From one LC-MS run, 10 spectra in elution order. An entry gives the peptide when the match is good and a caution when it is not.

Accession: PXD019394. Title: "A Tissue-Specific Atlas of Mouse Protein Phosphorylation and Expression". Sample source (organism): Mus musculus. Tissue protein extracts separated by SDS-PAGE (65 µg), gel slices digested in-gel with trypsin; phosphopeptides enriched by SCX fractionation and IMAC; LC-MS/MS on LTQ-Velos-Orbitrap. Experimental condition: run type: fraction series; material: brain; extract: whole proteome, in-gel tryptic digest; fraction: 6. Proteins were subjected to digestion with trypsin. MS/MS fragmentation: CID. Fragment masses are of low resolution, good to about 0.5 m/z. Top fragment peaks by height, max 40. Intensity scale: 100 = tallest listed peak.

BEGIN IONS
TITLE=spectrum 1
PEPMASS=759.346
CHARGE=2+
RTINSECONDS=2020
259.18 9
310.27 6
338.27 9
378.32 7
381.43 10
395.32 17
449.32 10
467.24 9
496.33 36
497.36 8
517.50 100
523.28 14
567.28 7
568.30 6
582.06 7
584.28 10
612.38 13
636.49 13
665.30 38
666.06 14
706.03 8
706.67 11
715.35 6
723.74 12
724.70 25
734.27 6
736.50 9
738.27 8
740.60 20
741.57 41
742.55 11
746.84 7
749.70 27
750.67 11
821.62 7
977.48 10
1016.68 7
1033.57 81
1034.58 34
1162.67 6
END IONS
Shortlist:
  EPEEPN[Deamidated]GQIQGYR (fairly confident, 95%)
Mods: deamidation on N6 | Stretches of unproven order: E1-E3, P5-N6, G7-Q8, Y12-R13
Matched peaks: 517.50 [y9^2], 1033.57 [y9], 1034.58 [y9+i], 395.32 [y3], 523.28 [y4], 636.49 [y5], 977.48 [b9-H2O], 338.27 [y2], 467.24 [b4-H2O], 821.62 [y7], 378.32 [y3-NH3], 582.06 [y10^2], 1016.68 [y9-NH3]

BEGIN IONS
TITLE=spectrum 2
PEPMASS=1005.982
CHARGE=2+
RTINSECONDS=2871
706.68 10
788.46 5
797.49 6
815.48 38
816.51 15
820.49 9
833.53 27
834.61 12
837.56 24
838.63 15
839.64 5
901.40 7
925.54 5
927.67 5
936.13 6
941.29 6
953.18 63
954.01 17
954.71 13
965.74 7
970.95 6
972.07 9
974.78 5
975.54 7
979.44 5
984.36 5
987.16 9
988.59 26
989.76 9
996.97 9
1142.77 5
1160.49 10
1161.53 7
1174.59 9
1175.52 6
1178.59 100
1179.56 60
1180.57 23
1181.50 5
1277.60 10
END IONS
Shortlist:
  EKEEFAVPEN[Deamidated]STVQQFK (leaning, 75%)
Matched peaks: 1178.59 [y10], 1179.56 [y10+i], 815.48 [b7-H2O], 833.53 [b7], 837.56 [y7], 838.63 [y7+i], 834.61 [b7+i], 1277.60 [y11], 820.49 [y7-NH3], 1174.59 [b10], 996.97 [prec-H2O^2], 1175.52 [b10+i]

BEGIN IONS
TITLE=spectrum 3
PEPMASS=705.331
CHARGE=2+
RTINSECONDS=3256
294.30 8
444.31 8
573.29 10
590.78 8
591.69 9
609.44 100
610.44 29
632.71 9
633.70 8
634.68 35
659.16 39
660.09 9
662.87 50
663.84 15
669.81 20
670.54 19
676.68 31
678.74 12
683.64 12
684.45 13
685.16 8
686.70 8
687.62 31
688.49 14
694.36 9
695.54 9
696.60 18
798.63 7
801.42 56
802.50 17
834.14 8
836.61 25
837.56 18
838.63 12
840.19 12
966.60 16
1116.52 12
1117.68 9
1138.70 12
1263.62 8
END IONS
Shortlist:
  AAED[Carbamidomethyl]EEVPAFFK (fairly confident, 85%)
  AAE[Carbamidomethyl]DEEVPAFFK (doubtful, 5%)
Mods: carbamidomethylation on D4 | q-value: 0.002 | Stretches of unproven order: E6-V7, P8-F10
Matched peaks (top candidate): 609.44 [y5], 801.42 [b7], 634.68 [y10^2], 610.44 [y5+i], 669.81 [y11^2], 837.56 [y7], 696.60 [prec-H2O^2], 802.50 [b7+i], 966.60 [y8], 1138.70 [y9], 838.63 [y7+i], 1116.52 [b10], 573.29 [b5], 1117.68 [b10+i], 1263.62 [b11], 294.30 [y2], 444.31 [b4]

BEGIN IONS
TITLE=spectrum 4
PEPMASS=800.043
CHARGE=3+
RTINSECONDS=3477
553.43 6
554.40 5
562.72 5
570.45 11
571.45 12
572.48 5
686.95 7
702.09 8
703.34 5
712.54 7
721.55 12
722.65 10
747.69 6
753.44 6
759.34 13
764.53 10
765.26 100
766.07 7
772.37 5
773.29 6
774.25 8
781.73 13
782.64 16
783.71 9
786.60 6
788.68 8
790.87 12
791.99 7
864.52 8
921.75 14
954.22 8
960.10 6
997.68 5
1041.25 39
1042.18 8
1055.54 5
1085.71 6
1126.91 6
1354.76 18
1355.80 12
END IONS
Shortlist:
  IVVADSNN[Deamidated]QC[Carbamidomethyl]IQVFSNEGQFK (doubtful, 15%)
  IVVADSN[Deamidated]NQC[Carbamidomethyl]IQVFSNEGQFK (doubtful, 10%)
  IVVADSNNQC[Carbamidomethyl]IQ[Deamidated]VFSNEGQFK (doubtful, 5%)
  IVVADSNNQ[Deamidated]C[Carbamidomethyl]IQVFSNEGQFK (doubtful, 5%)
Matched peaks (top candidate): 1055.54 [y9]

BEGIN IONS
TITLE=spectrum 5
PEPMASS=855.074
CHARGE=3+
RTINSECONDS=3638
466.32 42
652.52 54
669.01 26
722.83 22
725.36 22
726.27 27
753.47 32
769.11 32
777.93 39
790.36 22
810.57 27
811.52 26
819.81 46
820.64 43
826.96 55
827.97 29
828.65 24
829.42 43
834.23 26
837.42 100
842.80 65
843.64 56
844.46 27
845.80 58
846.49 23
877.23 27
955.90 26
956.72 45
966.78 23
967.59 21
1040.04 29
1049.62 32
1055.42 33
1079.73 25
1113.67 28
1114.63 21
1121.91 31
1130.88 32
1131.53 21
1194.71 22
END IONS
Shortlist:
  TIHQEDELIEIQSDTGTWYQR with an M+1 precursor (tentative, 60%)
  TIHQ[Deamidated]EDELIEIQSDTGTWYQR (doubtful, 15%)
  TIHQEDELIEIQ[Deamidated]SDTGTWYQR (doubtful, 10%)
Matched peaks (top candidate): 652.52 [y4], 466.32 [y3], 1130.88 [b19^2], 753.47 [y5], 769.11 [b13^2], 1040.04 [b18-H2O^2], 1113.67 [y9], 877.23 [b15^2], 810.57 [y6], 955.90 [b17^2], 669.01 [y11-H2O^2], 1079.73 [b9], 1194.71 [b20^2], 725.36 [b12^2], 1114.63 [y9+i]

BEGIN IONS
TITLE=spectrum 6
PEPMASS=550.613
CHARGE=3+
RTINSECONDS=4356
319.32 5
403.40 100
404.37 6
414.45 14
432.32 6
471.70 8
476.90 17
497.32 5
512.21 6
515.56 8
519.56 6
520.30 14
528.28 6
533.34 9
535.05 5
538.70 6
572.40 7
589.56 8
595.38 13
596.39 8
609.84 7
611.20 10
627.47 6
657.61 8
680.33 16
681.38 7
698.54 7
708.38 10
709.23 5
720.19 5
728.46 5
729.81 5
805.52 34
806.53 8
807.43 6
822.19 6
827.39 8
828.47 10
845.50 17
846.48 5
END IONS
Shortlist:
  YSNFVSFPLYLN[Deamidated]GK (fairly confident, 95%)
Mods: deamidation on N12 | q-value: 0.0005 | Stretches of unproven order: Y1-F4, N12-K14
Matched peaks: 403.40 [y7^2], 805.52 [y7], 476.90 [y8^2], 845.50 [b7], 680.33 [b6-H2O], 414.45 [b7-H2O^2 or y4-H2O], 520.30 [y9^2], 595.38 [y5], 611.20 [b5], 708.38 [y6], 657.61 [b11-H2O^2], 471.70 [b8^2], 827.39 [b7-H2O], 806.53 [y7+i], 609.84 [b10^2], 698.54 [b6], 512.21 [b4], 432.32 [y4], 709.23 [y6+i], 846.48 [b7+i], 319.32 [y3]

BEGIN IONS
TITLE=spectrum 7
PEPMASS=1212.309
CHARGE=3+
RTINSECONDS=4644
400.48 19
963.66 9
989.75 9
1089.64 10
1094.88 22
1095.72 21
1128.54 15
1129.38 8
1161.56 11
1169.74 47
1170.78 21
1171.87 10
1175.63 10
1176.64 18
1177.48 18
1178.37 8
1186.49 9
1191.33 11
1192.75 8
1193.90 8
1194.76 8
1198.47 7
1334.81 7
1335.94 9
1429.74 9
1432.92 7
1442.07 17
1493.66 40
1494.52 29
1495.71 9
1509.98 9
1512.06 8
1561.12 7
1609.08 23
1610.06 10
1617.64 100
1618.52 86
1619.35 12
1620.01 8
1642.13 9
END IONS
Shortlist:
  SYTPAKPSQLVIIINIYSSEHDN[Deamidated]VSFITDPGVK with an M+1 precursor (doubtful, 35%)
  SYTPAKPSQLVIIINIYSSEHDNVSFITDPGVK with an M+2 precursor (doubtful, 25%)
  SYTPAKPSQLVIIIN[Deamidated]IYSSEHDNVSFITDPGVK with an M+1 precursor (doubtful, 20%)
Matched peaks (top candidate): 1617.64 [b29^2], 1493.66 [y27^2], 1609.08 [b29-H2O^2 or b15-NH3], 400.48 [y4], 963.66 [y9], 1509.98 [b27^2], 1429.74 [y13], 1642.13 [y30^2], 1512.06 [b14]

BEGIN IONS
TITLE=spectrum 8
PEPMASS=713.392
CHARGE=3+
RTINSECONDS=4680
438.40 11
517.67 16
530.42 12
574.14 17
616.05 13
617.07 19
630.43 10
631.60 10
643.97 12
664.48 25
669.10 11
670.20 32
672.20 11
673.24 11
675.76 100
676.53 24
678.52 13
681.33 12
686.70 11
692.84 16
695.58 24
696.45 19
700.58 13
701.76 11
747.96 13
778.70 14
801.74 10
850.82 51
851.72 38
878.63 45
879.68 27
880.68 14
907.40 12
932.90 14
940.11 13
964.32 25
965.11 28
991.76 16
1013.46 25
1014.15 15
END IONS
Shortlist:
  LPNIPHQ[Deamidated]C[Carbamidomethyl]WLTLQYLLK (tentative, 60%)
  LPNIPHQC[Carbamidomethyl]WLTLQYLLK with an M+1 precursor (doubtful, 25%)
  LPN[Deamidated]IPHQC[Carbamidomethyl]WLTLQYLLK (doubtful, 5%)
Matched peaks (top candidate): 675.76 [y16^3], 850.82 [y13^2], 878.63 [y7], 879.68 [y7+i], 1013.46 [y16^2], 664.48 [y5], 991.76 [y8], 940.11 [b15^2], 681.33 [b11^2], 438.40 [b4]

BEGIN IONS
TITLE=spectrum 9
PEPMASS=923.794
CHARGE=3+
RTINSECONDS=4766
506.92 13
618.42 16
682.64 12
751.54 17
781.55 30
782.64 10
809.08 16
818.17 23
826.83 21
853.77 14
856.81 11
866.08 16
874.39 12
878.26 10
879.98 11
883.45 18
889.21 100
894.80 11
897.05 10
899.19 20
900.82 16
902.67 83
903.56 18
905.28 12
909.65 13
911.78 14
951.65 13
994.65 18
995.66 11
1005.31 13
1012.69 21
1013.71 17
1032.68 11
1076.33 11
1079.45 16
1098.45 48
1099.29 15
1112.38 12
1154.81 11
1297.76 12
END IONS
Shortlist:
  EEDSIWFRPTLLQDSGLYAC[Carbamidomethyl]VIR with an M+1 precursor (leaning, 75%)
  EEDSIWFRPTLLQ[Deamidated]DSGLYAC[Carbamidomethyl]VIR (doubtful, 10%)
Matched peaks (top candidate): 1098.45 [y18^2], 781.55 [y6], 994.65 [b17^2], 866.08 [b14^2], 618.42 [y5], 853.77 [y15^2], 909.65 [b15^2], 951.65 [y8], 1005.31 [y17^2], 1297.76 [b22^2], 894.80 [y7], 1154.81 [y19^2], 1076.33 [b18^2], 782.64 [y6+i]

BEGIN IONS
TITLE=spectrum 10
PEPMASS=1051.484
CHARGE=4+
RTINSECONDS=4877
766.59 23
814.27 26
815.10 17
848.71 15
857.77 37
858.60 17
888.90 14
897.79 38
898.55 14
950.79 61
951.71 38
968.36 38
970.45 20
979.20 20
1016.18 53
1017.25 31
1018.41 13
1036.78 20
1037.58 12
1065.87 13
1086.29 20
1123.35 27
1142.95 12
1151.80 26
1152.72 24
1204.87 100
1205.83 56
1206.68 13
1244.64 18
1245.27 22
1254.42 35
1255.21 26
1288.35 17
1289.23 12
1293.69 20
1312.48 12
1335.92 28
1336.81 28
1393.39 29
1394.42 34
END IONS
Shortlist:
  HNKPLYSFEDNADYVYDVMWSPVHPALFAC[Carbamidomethyl]VDGMGR with an M+2 precursor (doubtful, 35%)
  HN[Deamidated]KPLYSFEDNADYVYDVMWSPVHPALFAC[Carbamidomethyl]VDGMGR with an M+1 precursor (doubtful, 30%)
  HNKPLYSFEDN[Deamidated]ADYVYDVMWSPVHPALFAC[Carbamidomethyl]VDGMGR with an M+1 precursor (doubtful, 25%)
Matched peaks (top candidate): 1204.87 [y21^2 or y31^3], 950.79 [y17^2], 1016.18 [y18^2], 897.79 [b15^2], 1254.42 [y22^2], 1393.39 [y24^2], 1335.92 [y23^2], 1123.35 [y20^2], 1151.80 [b19^2], 766.59 [b13^2], 970.45 [b8-NH3 or b24^3], 979.20 [b16^2], 1293.69 [y12], 1086.29 [b18^2], 1036.78 [b17^2], 1244.64 [b20^2], 1288.35 [b21^2], 1065.87 [y19^2]